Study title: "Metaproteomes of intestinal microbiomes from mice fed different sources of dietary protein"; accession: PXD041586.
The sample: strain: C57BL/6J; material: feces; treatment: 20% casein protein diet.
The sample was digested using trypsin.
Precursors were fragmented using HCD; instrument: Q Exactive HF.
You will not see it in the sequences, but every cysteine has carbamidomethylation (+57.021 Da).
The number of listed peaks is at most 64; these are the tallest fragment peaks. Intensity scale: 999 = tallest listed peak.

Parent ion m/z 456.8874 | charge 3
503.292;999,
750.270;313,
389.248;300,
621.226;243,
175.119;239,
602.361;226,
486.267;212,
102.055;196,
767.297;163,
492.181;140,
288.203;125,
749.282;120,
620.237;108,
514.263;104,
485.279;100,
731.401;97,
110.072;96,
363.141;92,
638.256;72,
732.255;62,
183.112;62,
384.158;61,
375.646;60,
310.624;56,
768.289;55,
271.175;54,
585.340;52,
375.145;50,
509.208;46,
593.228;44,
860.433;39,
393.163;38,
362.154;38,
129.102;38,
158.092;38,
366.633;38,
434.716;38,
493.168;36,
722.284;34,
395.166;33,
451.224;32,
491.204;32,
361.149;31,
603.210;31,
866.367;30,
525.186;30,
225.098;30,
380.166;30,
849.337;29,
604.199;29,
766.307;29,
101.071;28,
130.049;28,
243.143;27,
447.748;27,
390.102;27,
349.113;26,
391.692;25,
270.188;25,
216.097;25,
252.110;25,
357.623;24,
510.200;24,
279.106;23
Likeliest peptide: QNHEEEVNTLR
Confidence in the match: 99%
Mods: none; Elemental formula: C55H89N19O22; Calculated monoisotopic mass: 1367.6430 Da; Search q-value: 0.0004; Precursor neutral mass: 1367.640 Da; Residues the ladder does not order: Q1-H3
Marked peaks:
a1	101.071
Imm-E	102.055
Imm-H	110.072
y1-NH3	158.092
y1	175.119
NT internal	216.097
b2-H2O	225.098
y4-H2O²⁺	243.143
NH internal	252.110
y2-NH3	271.175
y2	288.203
b5-H2O²⁺	310.624
b3-H2O	362.154
b3-NH3	363.141
b6-H2O²⁺	375.145
b3	380.166
b6²⁺	384.158
y3	389.248
y4-H2O	485.279
y4-NH3	486.267
b4-H2O	491.204
b4-NH3	492.181
y4	503.292
b4	509.208
y5-NH3	585.340
y5	602.361
b5-H2O	620.237
b5-NH3	621.226
b5	638.256
y6	731.401
b6-H2O	749.282
b6-NH3	750.270
b6	767.297
b7-NH3	849.337
y7	860.433
b7	866.367